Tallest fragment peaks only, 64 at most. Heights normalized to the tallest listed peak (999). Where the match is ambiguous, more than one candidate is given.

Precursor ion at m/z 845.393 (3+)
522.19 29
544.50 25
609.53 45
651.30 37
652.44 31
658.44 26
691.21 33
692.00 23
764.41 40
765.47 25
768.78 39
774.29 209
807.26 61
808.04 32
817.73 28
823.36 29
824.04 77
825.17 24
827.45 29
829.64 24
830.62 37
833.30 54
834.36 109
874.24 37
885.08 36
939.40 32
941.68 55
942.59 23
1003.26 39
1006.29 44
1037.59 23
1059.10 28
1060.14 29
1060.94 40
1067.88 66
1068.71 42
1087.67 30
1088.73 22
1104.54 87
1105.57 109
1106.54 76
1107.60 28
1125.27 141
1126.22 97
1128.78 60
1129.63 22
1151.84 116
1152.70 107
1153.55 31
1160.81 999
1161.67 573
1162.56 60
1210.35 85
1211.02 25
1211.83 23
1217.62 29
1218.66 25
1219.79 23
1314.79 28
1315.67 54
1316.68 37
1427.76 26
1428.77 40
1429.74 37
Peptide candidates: unassigned

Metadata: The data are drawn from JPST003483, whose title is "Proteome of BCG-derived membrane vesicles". Sampled organism(s): Mycobacterium tuberculosis variant bovis BCG. The sample: strain: BCG; material: membrane vesicles; extract: SDS-PAGE in-gel tryptic digest. The proteins underwent trypsin digestion. Mass spectrometer: LTQ Orbitrap Velos Pro. Fragment m/z values are accurate only to about 0.5.